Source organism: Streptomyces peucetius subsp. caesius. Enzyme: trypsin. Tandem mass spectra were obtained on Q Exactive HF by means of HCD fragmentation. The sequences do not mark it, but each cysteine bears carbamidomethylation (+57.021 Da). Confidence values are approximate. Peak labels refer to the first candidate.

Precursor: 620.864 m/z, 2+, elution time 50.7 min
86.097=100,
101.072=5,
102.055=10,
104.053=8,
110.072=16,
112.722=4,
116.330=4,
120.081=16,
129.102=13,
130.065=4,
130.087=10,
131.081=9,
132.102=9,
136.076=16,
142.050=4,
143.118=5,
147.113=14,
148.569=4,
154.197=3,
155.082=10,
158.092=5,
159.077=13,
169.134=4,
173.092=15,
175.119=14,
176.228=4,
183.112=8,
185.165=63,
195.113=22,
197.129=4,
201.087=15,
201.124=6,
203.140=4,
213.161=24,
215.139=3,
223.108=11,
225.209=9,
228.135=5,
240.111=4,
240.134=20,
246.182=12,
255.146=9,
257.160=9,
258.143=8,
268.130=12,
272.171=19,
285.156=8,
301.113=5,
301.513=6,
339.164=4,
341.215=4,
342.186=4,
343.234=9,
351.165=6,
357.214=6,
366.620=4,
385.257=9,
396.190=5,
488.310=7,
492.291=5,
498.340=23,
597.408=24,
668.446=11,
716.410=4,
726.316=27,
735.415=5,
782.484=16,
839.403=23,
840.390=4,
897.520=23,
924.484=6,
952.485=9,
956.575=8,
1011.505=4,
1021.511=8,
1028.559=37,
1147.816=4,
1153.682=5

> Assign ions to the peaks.
175.119 = y1 +R, 272.171 = y2 +P, 385.257 = y3 +L, 498.340 = y4 +L, 597.408 = y5 +V, 668.446 = y6 +A, 782.484 = y7 +N, 897.520 = y8 +D, 1028.559 = y9 +M, 213.161 = b2 +LV, 158.092 = y1-NH3, 255.146 = y2-NH3, 185.165 = a2, 285.156 = internal NAV, 301.113 = internal DNA, 86.097 = immonium L/I, 104.053 = immonium M

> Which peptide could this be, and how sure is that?
LVMDNAVLLPR
Chance of being right: 90%

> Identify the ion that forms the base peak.
The peak at m/z 86.097 is immonium L/I: the immonium ion of leucine or isoleucine.

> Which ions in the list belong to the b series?
b2.

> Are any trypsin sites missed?
None.

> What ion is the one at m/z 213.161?
m/z 213.161 corresponds to b2, i.e. the first 2 residues (LV), charge 1+.